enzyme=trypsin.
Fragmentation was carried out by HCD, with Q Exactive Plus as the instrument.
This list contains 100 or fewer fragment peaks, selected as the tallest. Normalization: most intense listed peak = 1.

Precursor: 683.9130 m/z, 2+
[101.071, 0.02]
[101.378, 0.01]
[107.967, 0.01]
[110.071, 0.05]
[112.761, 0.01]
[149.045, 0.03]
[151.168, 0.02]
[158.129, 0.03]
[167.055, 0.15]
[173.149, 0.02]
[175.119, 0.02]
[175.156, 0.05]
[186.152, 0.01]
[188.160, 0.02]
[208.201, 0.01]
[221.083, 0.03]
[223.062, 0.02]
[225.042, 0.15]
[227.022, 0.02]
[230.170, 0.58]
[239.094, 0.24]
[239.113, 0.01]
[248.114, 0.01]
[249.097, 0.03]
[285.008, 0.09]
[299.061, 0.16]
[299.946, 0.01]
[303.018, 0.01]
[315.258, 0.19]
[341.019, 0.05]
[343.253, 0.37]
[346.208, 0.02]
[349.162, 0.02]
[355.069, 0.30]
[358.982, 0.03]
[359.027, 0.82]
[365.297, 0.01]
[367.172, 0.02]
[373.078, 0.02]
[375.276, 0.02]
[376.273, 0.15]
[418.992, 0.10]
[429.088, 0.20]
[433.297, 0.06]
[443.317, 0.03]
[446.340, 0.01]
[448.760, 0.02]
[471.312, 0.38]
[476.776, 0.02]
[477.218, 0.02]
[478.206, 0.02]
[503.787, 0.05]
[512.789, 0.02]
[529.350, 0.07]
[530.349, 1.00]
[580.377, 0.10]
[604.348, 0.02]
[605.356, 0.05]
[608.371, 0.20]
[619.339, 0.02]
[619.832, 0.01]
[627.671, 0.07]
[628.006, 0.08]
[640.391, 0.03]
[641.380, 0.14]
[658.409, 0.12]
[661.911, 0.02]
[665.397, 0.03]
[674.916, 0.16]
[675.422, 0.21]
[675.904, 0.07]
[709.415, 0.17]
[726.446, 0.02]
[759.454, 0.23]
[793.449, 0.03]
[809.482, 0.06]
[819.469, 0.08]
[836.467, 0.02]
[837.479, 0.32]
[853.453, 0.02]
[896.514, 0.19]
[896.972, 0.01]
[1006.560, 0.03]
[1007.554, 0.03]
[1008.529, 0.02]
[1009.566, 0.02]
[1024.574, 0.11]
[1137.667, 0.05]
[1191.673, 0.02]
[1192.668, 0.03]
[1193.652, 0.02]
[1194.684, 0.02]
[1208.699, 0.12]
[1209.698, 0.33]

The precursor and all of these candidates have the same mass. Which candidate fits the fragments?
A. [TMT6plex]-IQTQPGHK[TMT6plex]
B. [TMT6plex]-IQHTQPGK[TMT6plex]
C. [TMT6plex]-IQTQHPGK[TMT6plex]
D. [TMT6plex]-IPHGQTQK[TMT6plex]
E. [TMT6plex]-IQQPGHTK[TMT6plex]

The answer is B. Count the b and y ions that match: 7 for A, 14 for B, 10 for C, 4 for D and 7 for E.

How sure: firm, 99%
Assigned peaks:
101.071  imm. Q
110.071  imm. H
230.170  intact tag
239.113  int HT
315.258  a1
343.253  b1
346.208  b4-H2O++
349.162  int QHT-H2O
367.172  int QHT
376.273  y1
433.297  y2
443.317  a2
448.760  y6++
471.312  b2
503.787  y7-H2O++
512.789  y7++
530.349  y3
580.377  a3
608.371  b3
641.380  y4-NH3
658.409  y4
709.415  b4
759.454  y5
809.482  a5
819.469  b5-H2O
837.479  b5
896.514  y6
1006.560  y7-H2O
1007.554  y7-NH3
1024.574  y7